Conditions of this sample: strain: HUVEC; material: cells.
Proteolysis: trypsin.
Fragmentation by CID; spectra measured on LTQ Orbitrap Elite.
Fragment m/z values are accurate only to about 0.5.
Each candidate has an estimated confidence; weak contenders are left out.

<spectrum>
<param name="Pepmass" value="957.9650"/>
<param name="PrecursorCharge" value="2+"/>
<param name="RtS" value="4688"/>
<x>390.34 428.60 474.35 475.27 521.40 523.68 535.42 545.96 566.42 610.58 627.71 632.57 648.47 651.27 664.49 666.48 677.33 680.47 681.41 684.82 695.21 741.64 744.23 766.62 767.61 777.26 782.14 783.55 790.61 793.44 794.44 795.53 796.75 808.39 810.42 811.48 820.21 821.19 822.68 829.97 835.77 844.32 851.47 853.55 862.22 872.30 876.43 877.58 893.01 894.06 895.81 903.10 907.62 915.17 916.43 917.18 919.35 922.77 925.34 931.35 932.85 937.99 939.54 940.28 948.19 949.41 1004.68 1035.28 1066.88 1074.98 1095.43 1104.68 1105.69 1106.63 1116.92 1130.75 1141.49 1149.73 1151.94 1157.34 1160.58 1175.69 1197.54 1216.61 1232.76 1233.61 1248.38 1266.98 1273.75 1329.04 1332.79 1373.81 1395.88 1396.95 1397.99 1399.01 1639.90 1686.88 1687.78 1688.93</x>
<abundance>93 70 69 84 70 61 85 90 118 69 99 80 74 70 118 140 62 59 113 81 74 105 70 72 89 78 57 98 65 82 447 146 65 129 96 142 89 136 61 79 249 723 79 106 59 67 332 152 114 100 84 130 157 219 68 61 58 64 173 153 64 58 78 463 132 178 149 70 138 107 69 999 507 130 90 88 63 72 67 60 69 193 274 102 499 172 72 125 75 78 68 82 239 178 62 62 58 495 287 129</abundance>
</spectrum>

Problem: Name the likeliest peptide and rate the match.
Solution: YLNEYGAPDAGGLEHVPL
Confidence: 99%

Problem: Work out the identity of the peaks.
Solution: b5-NH3 (666.48); a7 (783.55); b7-H2O (793.44); b7-NH3 or b15^2 (794.44); b7 (811.48); y16^2 (820.21); b16^2 (844.32); y17^2 (876.43); y11 (1104.68); y11+i (1105.69); y12 (1175.69); y13 (1232.76); y13+i (1233.61); y14 (1395.88); y14+i (1396.95); b16 (1686.88); b16+i (1687.78)

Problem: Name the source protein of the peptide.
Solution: N-acetylglucosamine-6-sulfatase (GNS, P15586), residues 150 to 167.